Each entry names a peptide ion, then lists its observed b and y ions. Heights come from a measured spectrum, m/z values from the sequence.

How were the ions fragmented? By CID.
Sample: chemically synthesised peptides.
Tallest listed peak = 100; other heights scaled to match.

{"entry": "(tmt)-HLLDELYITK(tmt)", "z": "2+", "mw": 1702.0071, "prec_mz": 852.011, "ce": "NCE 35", "masses": [367.229,376.276,477.323,480.313,590.407,593.397,708.424,753.471,837.467,866.555,950.551,995.597,1110.624,1113.614,1223.708,1226.698,1327.746,1336.792], "heights": [33,22,37,31,31,24,100,41,22,20,29,75,37,31,41,24,8,33], "assignment": ["b1","y1","y2","b2","y3","b3","b4","y4","b5","y5","b6","y6","y7","b7","y8","b8","b9","y9"]}

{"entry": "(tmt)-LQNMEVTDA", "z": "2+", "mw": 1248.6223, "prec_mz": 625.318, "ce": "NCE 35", "masses": [205.082,306.130,405.198,471.313,534.241,585.356,665.281,716.396,779.324,845.439,907.383,944.507,1045.555], "heights": [7,31,10,4,7,6,1,16,1,46,1,100,28], "assignment": ["y2","y3","y4","b2","y5","b3","y6","b4","y7","b5","y8","b6","b7"]}

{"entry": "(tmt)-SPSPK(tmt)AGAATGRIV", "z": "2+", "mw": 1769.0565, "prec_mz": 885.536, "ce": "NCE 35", "masses": [317.202,444.293,501.287,542.332,545.341,577.850,586.869,598.340,613.369,616.378,635.396,663.893,678.912,687.415,692.403,727.438,744.436,770.454,815.473,826.996,955.598,1026.635,1083.656,1154.693,1172.731,1225.730,1269.784,1326.778,1356.816,1383.800,1453.869], "heights": [14,3,7,2,3,3,1,1,5,4,24,4,3,3,3,100,12,61,12,28,7,7,2,5,2,5,15,2,3,2,45], "assignment": ["b1","y4","b3","b7^2","y5","b8^2","y10^2","b4","b9^2","y6","y11^2","b10^2","y12^2","y7","b11^2","y13^2","y8","b12^2","y9","b13^2","b5","b6","b7","b8","y10","b9","y11","b10","y12","b11","y13"]}

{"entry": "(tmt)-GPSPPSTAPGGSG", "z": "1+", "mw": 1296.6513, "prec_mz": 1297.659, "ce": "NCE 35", "masses": [374.167,445.204,471.276,730.337,752.414,827.389,853.462,924.499,1011.474,1021.552,1078.573,1135.594,1222.627], "heights": [2,2,12,2,16,59,47,100,9,2,5,10,13], "assignment": ["y5","y6","b3","y9","b6","y10","b7","b8","y12","b9","b10","b11","b12"]}

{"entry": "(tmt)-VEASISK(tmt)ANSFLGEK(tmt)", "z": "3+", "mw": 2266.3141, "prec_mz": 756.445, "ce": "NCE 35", "masses": [329.239,376.276,458.281,505.318,529.318,562.340,587.366,616.350,622.884,675.424,679.906,723.422,726.435,729.434,769.951,796.956,816.466,822.492,826.493,853.498,870.009,882.009,905.527,909.524,946.530,970.049,1023.567,1094.604,1173.724,1244.761,1358.804,1451.862,1538.894,1592.905,1705.989,1739.010,1939.090], "heights": [26,46,45,11,17,81,38,23,28,53,51,42,16,17,29,53,11,31,26,98,47,19,100,34,49,70,29,24,3,3,2,1,2,1,2,1,1], "assignment": ["b1","y1","b2","y2","b3","y3","b7^2","b4","b8^2","y4","b9^2","b10^2","y9^2","b5","y10^2","b11^2","b6","y5","y11^2","b12^2","y12^2","b13^2","y13^2","y6","b14^2","y14^2","y7","y8","b7","b8","b9","y9","y10","b11","b12","y12","y14"]}